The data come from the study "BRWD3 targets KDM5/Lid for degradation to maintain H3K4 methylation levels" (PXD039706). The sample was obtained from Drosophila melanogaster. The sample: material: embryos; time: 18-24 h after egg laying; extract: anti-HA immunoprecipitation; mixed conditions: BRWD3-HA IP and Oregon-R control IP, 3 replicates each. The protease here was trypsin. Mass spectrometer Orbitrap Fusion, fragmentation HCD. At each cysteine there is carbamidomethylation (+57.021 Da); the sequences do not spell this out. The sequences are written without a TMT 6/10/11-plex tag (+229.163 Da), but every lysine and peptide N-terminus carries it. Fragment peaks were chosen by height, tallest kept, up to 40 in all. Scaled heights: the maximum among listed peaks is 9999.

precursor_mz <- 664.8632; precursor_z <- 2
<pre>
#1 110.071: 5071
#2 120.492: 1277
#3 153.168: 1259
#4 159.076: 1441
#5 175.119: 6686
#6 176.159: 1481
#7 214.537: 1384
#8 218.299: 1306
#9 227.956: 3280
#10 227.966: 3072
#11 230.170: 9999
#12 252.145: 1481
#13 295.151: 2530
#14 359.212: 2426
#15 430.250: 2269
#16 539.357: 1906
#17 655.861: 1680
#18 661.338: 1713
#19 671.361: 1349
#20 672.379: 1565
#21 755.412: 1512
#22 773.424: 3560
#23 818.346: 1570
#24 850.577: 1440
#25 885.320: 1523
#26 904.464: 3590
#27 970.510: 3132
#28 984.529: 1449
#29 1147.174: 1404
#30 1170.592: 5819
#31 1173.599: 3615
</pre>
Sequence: EAIETMIHR
ID confidence: 0.99
Elemental formula: C54[13C]4H98N15[15N]O17S
Monoisotopic mass: 1327.7121 Da
Mass error: -0.2 ppm
Intensity explained: 54%
Cleavages seen: 6 of 8
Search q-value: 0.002
Protein: Drosophila retrotransposon 412 genome (ORF2, A2NU64)
Protein positions: 300-308
Precursor neutral mass: 1327.712 Da
Peak annotations: 175.119 -> y1; 970.510 -> y8; 359.212 -> b1; 430.250 -> b2; 672.379 -> b4; 773.424 -> b5; 904.464 -> b6; 295.151 -> y2-17; 755.412 -> b5-18; 655.861 -> precursor-18^2; 110.071 -> immonium H; 230.170 -> tag ion